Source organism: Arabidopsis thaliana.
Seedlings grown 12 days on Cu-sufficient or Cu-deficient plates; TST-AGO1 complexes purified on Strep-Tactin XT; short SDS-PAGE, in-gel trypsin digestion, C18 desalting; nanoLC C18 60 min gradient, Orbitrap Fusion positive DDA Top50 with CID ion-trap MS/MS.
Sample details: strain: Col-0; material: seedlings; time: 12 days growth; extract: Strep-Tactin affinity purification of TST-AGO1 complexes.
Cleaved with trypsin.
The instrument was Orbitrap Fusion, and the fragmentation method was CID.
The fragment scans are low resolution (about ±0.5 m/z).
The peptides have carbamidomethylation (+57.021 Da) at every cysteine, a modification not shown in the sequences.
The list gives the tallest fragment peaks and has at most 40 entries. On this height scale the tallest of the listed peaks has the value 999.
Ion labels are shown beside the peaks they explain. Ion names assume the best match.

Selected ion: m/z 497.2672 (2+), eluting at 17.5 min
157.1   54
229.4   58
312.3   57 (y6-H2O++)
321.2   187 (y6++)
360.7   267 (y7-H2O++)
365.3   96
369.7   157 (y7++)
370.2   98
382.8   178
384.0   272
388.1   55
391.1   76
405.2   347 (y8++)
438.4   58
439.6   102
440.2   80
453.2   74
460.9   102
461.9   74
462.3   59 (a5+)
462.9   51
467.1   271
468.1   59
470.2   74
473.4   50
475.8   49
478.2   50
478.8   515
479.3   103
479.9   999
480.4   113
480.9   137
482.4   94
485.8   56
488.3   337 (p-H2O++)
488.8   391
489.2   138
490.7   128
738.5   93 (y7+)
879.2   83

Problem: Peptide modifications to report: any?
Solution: None.

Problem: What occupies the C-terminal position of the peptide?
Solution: R (arginine).

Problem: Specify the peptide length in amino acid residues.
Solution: The peptide has 10 residues.

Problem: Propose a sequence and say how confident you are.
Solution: LAAPHGSANR
Confidence in the match: high
Runners-up: none

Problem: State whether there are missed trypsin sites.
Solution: It has none.

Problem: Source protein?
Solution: Uncharacterized protein F13G24.140 (F13G24.140, Q9SD90), residues 324 to 333; the same sequence is also encoded elsewhere (other genes: 5).

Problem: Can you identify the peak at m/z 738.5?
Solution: The peak at m/z 738.5 is assigned to y7+, which represents the last 7 residues (PHGSANR), charge 1+.